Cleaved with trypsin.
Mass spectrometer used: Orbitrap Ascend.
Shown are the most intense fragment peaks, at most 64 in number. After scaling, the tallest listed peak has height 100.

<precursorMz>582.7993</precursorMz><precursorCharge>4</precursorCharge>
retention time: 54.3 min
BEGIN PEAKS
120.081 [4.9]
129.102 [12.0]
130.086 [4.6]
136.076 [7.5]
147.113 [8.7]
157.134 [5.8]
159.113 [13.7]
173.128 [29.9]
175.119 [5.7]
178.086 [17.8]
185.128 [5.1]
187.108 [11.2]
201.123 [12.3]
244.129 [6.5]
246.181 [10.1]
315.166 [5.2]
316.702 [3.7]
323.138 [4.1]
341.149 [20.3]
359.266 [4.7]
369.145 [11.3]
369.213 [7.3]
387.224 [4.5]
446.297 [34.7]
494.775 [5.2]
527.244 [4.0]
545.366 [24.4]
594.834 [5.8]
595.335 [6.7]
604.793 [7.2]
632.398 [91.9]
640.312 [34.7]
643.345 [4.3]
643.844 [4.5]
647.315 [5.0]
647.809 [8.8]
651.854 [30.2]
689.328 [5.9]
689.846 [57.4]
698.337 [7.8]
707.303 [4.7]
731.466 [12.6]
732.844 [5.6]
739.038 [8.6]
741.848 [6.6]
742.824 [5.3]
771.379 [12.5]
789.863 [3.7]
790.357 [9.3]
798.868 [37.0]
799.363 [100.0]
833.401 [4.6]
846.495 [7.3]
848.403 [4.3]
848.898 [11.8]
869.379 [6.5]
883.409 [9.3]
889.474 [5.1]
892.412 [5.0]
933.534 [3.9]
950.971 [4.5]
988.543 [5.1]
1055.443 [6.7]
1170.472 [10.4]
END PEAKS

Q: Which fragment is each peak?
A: y1 +K = 147.11, y2 +V = 246.18, y3 +L = 359.27, y4 +S = 446.30, y5 +V = 545.37, y6 +S = 632.40, y6^2+ = 316.70, y7 +V = 731.47, y8 +D = 846.50, y9 +S = 933.53, y17^2+ = 950.97, y20^3+ +ADK = 739.04, b2 +IA = 185.13, b11^2+ = 647.81, b12^2+ +T = 698.34, b13^2+ +S = 741.85, b14^2+ +D = 799.36, b15^2+ +V = 848.90, b16^2+ +S = 892.41, y1-H2O = 129.10, y1-NH3 = 130.09, b12-H2O^2+ = 689.33, b13-H2O^2+ = 732.84, b14-H2O^2+ = 790.36, b16-H2O^2+ = 883.41, a2 = 157.13, int VS-CO = 159.11, int SL-CO = 173.13, int VS = 187.11, int SL = 201.12, int DK = 244.13, int ADK = 315.17, int SVSL = 387.22, immonium F = 120.08

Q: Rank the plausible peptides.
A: IADKN(deam)ADDRFFTSDVSVSLVK - 0.90

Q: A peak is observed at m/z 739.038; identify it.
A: The peak at m/z 739.038 comes from y20^3+, that is, the last 20 residues (ADKNADDRFFTSDVSVSLVK), charge 3+.

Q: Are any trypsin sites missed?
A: missed=2; after K4 and R9.